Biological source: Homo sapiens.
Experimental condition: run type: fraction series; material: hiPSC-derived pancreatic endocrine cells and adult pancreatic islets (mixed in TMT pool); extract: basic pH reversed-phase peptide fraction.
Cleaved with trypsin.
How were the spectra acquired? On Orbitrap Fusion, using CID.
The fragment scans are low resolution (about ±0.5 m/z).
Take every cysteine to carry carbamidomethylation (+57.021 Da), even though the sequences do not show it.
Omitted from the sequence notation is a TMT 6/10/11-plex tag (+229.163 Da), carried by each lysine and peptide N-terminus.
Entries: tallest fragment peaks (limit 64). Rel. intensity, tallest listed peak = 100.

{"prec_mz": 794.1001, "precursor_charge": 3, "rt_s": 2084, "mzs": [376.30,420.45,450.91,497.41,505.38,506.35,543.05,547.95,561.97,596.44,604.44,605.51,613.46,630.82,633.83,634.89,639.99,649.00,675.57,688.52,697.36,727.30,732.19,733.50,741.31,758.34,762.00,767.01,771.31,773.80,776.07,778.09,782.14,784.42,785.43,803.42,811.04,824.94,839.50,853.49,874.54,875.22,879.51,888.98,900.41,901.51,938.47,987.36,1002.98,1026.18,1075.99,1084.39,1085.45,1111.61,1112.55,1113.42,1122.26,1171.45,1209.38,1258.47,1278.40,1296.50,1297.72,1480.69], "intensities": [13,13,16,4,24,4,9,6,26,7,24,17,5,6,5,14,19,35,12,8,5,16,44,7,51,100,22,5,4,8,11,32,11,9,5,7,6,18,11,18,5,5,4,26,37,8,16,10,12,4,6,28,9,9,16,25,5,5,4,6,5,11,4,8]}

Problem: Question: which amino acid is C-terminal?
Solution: K, that is, lysine.

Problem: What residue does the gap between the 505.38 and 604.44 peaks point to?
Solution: The separation is 99.06, consistent with valine (V) at residue mass 99.07.

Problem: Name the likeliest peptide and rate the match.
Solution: VRQPEGPESSPSPAGAVEK
Conf.: near certain, 99%

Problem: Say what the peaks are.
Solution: 376.30 [y1], 420.45 [b5 2+], 450.91 [y7 2+], 497.41 [b7 2+], 505.38 [y2], 506.35 [y2 isotope], 543.05 [y9 2+], 561.97 [b8 2+], 604.44 [y3], 613.46 [b3], 639.99 [b10-H2O 2+], 649.00 [b10 2+], 675.57 [y4], 688.52 [b11-H2O 2+], 697.36 [b11 2+], 732.19 [y5 or b12-H2O 2+], 741.31 [b12 2+], 771.31 [y14 2+], 803.42 [y6], 824.94 [b14 2+], 839.50 [b5], 853.49 [b15 2+], 879.51 [b6-NH3], 888.98 [b16 2+], 900.41 [y7], 901.51 [y7 isotope], 938.47 [b17 2+], 987.36 [y8], 1002.98 [b18 2+], 1296.50 [b10], 1480.69 [b12]

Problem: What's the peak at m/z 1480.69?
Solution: m/z 1480.69 = b12; the first 12 residues (VRQPEGPESSPS), charge 1+.

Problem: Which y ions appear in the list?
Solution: y1, y2, y3, y4, y6, y7, y8, y9 and y14.

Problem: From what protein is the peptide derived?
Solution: Killer cell lectin-like receptor subfamily G member 2 (KLRG2, A4D1S0), residues 38 to 56.